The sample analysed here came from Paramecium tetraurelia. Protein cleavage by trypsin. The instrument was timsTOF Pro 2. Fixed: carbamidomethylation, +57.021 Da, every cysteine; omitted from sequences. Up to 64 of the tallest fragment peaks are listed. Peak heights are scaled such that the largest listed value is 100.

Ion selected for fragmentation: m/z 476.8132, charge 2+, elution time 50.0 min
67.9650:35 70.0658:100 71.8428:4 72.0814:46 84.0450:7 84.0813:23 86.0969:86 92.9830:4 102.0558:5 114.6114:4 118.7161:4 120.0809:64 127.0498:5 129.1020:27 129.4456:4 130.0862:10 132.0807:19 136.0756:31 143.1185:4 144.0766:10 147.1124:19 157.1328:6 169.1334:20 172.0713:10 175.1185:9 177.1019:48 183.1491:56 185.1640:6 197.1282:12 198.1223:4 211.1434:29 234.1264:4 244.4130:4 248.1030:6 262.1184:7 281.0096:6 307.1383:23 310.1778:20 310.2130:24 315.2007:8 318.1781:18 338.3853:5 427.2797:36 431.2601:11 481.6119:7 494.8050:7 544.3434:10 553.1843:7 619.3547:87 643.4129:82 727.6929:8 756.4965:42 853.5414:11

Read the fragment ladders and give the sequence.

Since the precursor at m/z 476.8132 has charge 2+, its neutral mass is 951.612 Da.

y series, C-terminal residue first, counted from water plus a proton (19.018):
y1 147.1124: +128.0946 = K
y3 318.1781: +171.0657 = a gap that could be G + N
y4 431.2601: +113.0820 = L/I
y5 544.3434: +113.0833 = L/I
y6 643.4129: +99.0695 = V
y7 756.4965: +113.0836 = L/I
y8 853.5414: +97.0449 = P
Subtracting the last y ion from MH+: 99.08 = V

Start at 1.007 (a proton) and follow the b series from the N-terminus:
b2 197.1282: +196.1209 = a gap that could be P + V
b3 310.2130: +113.0848 = L/I

What the steps support is VPLVLL[gap 171.0657]K; they leave the rest open. Mass does not tell L from I, so L stands for either.

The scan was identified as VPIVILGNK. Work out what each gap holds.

The gap of 171.0657 is GN, calculated 171.064.
Its calculated mass is 951.612 Da, and the precursor gives 951.612.

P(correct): 99%
What each peak is:
147.1124 y1
318.1781 y3
431.2601 y4
544.3434 y5
643.4129 y6
756.4965 y7
853.5414 y8
427.2797 y8 2+
197.1282 b2
310.2130 b3
129.1020 y1-H2O
130.0862 y1-NH3
169.1334 a2
144.0766 int(GN-CO)
172.0713 int(GN)
183.1491 int(PI-CO)
211.1434 int(PI)
70.0658 imm P
72.0814 imm V
84.0813 imm K-NH3
86.0969 imm L/I